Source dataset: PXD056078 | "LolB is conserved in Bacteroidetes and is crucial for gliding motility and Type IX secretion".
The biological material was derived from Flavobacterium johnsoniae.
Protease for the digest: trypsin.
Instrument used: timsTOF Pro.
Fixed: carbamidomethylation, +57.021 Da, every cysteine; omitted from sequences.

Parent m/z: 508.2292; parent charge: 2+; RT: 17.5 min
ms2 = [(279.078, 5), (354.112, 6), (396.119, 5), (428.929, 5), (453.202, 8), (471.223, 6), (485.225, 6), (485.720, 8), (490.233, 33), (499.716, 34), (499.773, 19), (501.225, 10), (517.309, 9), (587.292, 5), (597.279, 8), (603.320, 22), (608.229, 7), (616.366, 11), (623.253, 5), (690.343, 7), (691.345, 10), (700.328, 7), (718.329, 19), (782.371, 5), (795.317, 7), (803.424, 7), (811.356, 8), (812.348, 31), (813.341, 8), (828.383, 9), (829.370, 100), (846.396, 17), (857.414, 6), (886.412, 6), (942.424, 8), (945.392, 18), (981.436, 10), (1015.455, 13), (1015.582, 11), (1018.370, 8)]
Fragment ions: 396.119 is b(3)-17; 490.233 is y(5); 499.716 is parent-17^2+; 603.320 is y(6); 623.253 is b(5)-17; 700.328 is y(7)-18; 718.329 is y(7); 811.356 is y(8)-18; 812.348 is y(8)-17; 829.370 is y(8); 1015.455 is parent
Candidate: WQ[-17.0265]DLNGDGK, moderate
Measured neutral mass: 1014.444 Da